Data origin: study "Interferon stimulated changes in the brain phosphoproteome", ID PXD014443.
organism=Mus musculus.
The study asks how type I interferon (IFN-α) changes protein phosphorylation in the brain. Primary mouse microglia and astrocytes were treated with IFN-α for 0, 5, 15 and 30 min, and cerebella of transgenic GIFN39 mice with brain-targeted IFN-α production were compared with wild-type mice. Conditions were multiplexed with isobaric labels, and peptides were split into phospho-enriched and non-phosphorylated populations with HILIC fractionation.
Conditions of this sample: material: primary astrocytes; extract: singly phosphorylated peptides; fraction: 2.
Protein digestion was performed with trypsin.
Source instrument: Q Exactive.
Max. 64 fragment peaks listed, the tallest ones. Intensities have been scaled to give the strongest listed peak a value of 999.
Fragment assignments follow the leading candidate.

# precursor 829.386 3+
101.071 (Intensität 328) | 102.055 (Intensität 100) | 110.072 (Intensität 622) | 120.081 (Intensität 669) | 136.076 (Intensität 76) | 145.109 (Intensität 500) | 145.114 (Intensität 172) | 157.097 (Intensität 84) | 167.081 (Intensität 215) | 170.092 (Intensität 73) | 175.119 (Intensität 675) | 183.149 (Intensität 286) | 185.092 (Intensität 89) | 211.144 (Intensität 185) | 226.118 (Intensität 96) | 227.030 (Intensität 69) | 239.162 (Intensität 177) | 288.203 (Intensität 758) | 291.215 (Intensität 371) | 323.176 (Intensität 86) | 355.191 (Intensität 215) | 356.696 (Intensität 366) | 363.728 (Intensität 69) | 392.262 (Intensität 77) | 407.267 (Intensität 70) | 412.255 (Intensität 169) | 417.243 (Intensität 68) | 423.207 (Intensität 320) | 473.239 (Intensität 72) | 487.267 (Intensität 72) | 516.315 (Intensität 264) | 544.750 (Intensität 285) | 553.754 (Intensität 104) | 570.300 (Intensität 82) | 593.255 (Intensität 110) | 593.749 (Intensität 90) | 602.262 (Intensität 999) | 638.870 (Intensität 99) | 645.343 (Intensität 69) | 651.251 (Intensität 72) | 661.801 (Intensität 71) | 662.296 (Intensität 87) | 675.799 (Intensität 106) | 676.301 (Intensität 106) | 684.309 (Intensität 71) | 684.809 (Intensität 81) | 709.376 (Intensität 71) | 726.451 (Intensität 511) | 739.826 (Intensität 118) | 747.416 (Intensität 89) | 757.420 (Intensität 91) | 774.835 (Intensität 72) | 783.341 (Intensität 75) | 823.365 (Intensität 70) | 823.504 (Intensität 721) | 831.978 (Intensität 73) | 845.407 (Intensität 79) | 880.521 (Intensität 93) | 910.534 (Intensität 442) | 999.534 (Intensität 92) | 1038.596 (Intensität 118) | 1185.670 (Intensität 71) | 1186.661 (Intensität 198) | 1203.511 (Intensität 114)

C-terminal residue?
Arginine [R].

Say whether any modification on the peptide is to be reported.
Yes, namely an iTRAQ 4-plex tag on the N-terminus and phosphorylation on S6.

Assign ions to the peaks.
602.262: b9-H3PO4^2+, 288.203: y2, 823.504: y7, 175.119: y1, 120.081: imm(F), 726.451: y6, 145.109: cleaved tag, 910.534: y8, 101.071: imm(Q), 423.207: b6-H3PO4^2+, 183.149: int(PI-CO), 544.750: b8-H3PO4^2+, 516.315: y4, 167.081: int(SP-H2O), 211.144: int(PI), 412.255: y7^2+, 1038.596: y9, 739.826: b11-H3PO4^2+, 1203.511: b9-H3PO4, 676.301: b10-H3PO4^2+ iso1, 675.799: b10-H3PO4^2+, 102.055: imm(E), 185.092: int(SP), 323.176: b4^2+, 157.097: int(SP-CO), 845.407: b6-H3PO4, 783.341: b12-H3PO4^2+, 651.251: b9^2+, 1185.670: y10, 407.267: int(PPIV), 363.728: y6^2+, 645.343: b4, 417.243: y3

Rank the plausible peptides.
1. (itraq4)-QSERMS(ph)QDDFQSPPIVELR, 0.98